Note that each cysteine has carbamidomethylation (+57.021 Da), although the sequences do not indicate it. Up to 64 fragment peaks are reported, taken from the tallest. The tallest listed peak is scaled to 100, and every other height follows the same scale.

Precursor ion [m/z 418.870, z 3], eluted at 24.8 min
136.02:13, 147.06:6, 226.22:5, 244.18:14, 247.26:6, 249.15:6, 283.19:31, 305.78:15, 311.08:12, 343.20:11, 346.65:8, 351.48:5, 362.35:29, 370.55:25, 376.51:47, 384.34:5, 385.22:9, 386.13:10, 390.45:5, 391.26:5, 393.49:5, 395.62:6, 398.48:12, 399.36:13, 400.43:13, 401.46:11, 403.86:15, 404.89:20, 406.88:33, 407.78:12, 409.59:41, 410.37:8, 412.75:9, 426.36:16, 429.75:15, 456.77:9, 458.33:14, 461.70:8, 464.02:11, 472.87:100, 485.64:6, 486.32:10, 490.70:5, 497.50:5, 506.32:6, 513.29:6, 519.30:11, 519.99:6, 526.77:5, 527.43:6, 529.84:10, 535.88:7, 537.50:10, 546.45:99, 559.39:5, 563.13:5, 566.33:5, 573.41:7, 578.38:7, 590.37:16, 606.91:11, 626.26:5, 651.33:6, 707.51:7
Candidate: YFKNEDDVPK
Estimated confidence: 0.99
Chemical formula: C57H83N13O19 | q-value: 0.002 | Protein match: Glucosamine-6-phosphate deaminase (nagB, A6QEM2) | Residues the ladder does not order: K3-E5
Ions assigned:
136.02:13 <Imm-Y>, 147.06:6 <y1>, 226.22:5 <n/a>, 244.18:14 <y2>, 247.26:6 <n/a>, 249.15:6 <n/a>, 283.19:31 <a2>, 305.78:15 <n/a>, 311.08:12 <b2>, 343.20:11 <y3>, 346.65:8 <n/a>, 351.48:5 <n/a>, 362.35:29 <n/a>, 370.55:25 <n/a>, 376.51:47 <n/a>, 384.34:5 <n/a>, 385.22:9 <n/a>, 386.13:10 <n/a>, 390.45:5 <n/a>, 391.26:5 <n/a>, 393.49:5 <n/a>, 395.62:6 <n/a>, 398.48:12 <n/a>, 399.36:13 <b6++>, 400.43:13 <n/a>, 401.46:11 <n/a>, 403.86:15 <n/a>, 404.89:20 <n/a>, 406.88:33 <n/a>, 407.78:12 <n/a>, 409.59:41 <n/a>, 410.37:8 <n/a>, 412.75:9 <n/a>, 426.36:16 <n/a>, 429.75:15 <n/a>, 456.77:9 <b7++>, 458.33:14 <y4>, 461.70:8 <n/a>, 464.02:11 <n/a>, 472.87:100 <y8++>, 485.64:6 <n/a>, 486.32:10 <n/a>, 490.70:5 <n/a>, 497.50:5 <n/a>, 506.32:6 <b8++>, 513.29:6 <n/a>, 519.30:11 <n/a>, 519.99:6 <n/a>, 526.77:5 <n/a>, 527.43:6 <n/a>, 529.84:10 <n/a>, 535.88:7 <n/a>, 537.50:10 <n/a>, 546.45:99 <y9++>, 559.39:5 <n/a>, 563.13:5 <n/a>, 566.33:5 <n/a>, 573.41:7 <y5>, 578.38:7 <n/a>, 590.37:16 <n/a>, 606.91:11 <n/a>, 626.26:5 <n/a>, 651.33:6 <n/a>, 707.51:7 <n/a>

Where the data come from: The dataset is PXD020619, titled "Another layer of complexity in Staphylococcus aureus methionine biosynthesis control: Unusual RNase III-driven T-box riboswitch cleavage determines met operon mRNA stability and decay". Sample origin: Staphylococcus aureus subsp. aureus str. Newman. Proteolysis was carried out with trypsin. Ion dissociation was performed by CID. Fragments were measured at unit resolution, so match them within 0.5 m/z.